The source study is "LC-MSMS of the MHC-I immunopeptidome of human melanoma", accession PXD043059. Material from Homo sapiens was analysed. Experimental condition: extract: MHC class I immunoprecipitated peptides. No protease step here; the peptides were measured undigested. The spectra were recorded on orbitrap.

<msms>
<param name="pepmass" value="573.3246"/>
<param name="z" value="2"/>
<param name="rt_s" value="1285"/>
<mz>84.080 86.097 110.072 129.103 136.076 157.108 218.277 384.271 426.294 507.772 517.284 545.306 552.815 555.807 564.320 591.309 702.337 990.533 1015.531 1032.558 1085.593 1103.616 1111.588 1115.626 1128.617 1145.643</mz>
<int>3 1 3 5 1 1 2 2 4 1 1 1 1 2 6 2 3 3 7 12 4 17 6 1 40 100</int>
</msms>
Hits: no confident match
Neutral mass: 1144.635 Da